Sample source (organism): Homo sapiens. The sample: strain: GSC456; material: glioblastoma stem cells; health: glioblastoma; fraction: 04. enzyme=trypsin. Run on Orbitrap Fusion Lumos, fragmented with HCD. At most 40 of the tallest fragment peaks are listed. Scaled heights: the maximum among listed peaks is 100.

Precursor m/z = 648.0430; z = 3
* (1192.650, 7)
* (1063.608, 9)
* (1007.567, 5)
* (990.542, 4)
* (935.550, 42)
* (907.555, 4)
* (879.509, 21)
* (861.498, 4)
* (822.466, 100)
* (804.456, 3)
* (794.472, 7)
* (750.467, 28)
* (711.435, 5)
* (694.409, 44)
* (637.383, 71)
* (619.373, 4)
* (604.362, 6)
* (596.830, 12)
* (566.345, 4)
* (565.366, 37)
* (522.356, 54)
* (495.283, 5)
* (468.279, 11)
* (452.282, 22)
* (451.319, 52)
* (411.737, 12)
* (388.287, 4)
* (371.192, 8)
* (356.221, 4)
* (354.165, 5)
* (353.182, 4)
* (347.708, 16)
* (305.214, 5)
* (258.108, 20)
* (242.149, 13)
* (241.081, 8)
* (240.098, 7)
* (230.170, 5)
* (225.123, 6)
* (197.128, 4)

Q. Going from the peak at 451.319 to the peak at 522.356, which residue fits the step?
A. The separation is 71.037, consistent with alanine (A) at residue mass 71.037.

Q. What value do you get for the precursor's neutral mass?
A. 1941.107 Da; that is (m/z − 1.00728) times 3.

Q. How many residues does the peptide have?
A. Peptide length = 11 residues.

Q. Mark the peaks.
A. 451.319 y1 +K(tmtpro), 522.356 y2 +A, 637.383 y3 +D, 750.467 y4 +L, 879.509 y5 +E, 1007.567 y6 +Q, 452.282 b1 +(tmtpro)-F, 565.366 b2 +L, 694.409 b3 +E, 822.466 b4 +Q, 935.550 b5 +L, 1063.608 b6 +Q, 1192.650 b7 +E, 619.373 y3-H2O, 861.498 y5-H2O, 990.542 y6-NH3, 495.283 y6-H2O(2+), 804.456 b4-H2O, 794.472 a4, 907.555 a5, 240.098 int(EQ-H2O), 242.149 int(QL), 258.108 int(EQ), 353.182 int(LEQ-H2O), 371.192 int(LEQ), 305.214 whole tag

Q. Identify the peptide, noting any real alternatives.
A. (tmtpro)-FLEQLQELDAK(tmtpro)
How sure: 99%

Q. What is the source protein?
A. Vacuolar protein sorting-associated protein 52 homolog (VPS52, Q8N1B4), residues 195 to 205.

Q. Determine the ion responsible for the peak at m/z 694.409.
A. What appears at m/z 694.409 is b3, namely the first 3 residues (FLE), charge 1+.

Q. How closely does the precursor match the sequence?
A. Calculated m/z: 648.0429; error: +0.2 ppm.

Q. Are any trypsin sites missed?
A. Zero missed sites.